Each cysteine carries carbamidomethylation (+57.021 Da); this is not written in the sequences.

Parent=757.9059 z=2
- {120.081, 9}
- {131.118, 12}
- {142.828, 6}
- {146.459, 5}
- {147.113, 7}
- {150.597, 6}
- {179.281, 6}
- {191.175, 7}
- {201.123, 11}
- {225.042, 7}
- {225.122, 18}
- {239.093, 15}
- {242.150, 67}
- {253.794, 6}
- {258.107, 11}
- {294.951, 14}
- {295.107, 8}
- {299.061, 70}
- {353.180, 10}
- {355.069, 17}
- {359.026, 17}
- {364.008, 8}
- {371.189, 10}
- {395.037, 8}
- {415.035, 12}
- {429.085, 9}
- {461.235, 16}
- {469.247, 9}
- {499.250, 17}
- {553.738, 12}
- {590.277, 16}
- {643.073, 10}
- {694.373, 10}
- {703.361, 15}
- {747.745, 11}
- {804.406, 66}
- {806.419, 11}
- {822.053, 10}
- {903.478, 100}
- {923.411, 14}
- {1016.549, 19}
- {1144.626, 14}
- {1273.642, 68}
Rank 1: LQQ(deam)QIVTIENAEK
ID confidence: 99%
Modifications: deamidation on Q3
Molecular formula: C65H111N17O24
Share of listed intensity explained: 51%
Cleavages seen: 9 of 12
Protein: Centrosomal protein of 83 kDa (CEP83, Q9Y592)
Protein positions: 451-463
Organism: Homo sapiens
Precursor neutral mass: 1513.797 Da
What each peak is: 147.113 = y1, 201.123 = int VT, 225.122 = b2-NH3, 242.150 = b2, 258.107 = int QQ(deam), 353.180 = b3-H2O, 371.189 = b3, 461.235 = y4, 499.250 = b4, 590.277 = y5, 694.373 = b6-NH3, 703.361 = y6, 804.406 = y7, 903.478 = y8, 1016.549 = y9, 1144.626 = y10

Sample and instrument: Sampled organism(s): Homo sapiens. Enzyme used for proteolysis: trypsin. The data were collected using HCD fragmentation.